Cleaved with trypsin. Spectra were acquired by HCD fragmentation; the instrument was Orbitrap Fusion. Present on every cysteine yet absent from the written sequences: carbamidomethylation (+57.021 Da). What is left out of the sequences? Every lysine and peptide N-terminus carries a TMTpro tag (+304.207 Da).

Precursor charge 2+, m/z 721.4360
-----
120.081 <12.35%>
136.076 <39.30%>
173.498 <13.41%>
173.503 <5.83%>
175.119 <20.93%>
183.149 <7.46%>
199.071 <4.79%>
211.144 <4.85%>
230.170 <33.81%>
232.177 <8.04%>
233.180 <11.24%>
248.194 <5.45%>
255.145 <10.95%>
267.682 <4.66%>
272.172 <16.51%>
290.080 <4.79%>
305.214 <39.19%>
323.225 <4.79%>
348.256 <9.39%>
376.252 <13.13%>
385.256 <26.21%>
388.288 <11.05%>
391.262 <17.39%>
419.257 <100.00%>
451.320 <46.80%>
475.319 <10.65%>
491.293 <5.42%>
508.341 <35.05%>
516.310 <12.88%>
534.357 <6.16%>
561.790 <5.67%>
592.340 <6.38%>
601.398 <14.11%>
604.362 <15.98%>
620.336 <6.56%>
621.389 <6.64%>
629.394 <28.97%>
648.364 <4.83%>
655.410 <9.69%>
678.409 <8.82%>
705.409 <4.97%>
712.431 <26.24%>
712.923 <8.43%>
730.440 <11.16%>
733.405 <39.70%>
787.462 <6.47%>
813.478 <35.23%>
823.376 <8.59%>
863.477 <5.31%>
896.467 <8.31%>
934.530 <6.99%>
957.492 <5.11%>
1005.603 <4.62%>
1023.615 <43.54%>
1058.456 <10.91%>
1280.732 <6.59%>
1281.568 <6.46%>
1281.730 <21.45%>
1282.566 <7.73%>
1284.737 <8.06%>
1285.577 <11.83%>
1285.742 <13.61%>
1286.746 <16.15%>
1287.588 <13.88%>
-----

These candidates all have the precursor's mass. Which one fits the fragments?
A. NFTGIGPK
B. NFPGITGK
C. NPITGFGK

C fits best. Matched b and y ions: 3 for A, 5 for B and 12 for C.

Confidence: near certain
Peak assignments: 120.081 = immonium F, 183.149 = internal PI-CO, 211.144 = internal PI, 305.214 = intact tag, 391.262 = a1, 419.257 = b1, 451.320 = y1, 508.341 = y2, 516.310 = b2, 601.398 = a3, 629.394 = b3, 655.410 = y3, 712.431 = y4, 712.923 = prec-NH3(2+), 730.440 = b4, 787.462 = b5, 813.478 = y5, 934.530 = b6, 1005.603 = y7-H2O, 1023.615 = y7